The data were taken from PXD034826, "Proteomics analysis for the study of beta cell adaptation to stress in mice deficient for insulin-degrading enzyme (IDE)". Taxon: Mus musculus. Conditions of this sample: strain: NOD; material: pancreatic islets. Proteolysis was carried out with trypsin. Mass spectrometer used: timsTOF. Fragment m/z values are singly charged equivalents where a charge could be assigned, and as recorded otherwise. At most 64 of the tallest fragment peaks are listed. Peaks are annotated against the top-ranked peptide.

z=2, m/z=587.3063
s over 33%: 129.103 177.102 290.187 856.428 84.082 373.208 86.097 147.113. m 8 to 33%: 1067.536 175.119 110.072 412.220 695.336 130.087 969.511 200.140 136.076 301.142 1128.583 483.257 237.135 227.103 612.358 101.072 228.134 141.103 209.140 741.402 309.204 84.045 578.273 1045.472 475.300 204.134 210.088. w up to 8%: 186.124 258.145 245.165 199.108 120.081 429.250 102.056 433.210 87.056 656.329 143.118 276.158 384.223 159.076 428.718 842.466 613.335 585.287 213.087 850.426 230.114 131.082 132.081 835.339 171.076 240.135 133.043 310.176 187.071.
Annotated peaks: 177.102 (a(1)) | 290.187 (a(2)) | 856.428 (y(7)) | 84.082 (K-NH3 immonium) | 86.097 (L/I immonium) | 175.119 (y(1)) | 110.072 (H immonium) | 969.511 (y(8)) | 612.358 (y(5)) | 741.402 (y(6)) | 84.045 (E-H2O immonium) | 475.300 (y(4)) | 120.081 (F immonium) | 102.056 (E immonium) | 433.210 (b(3)) | 428.718 (y(7)^2)
First choice: (cam)-FIDEHATKR
Est. probability: 0.80
Alternative assignments: something else (0.20)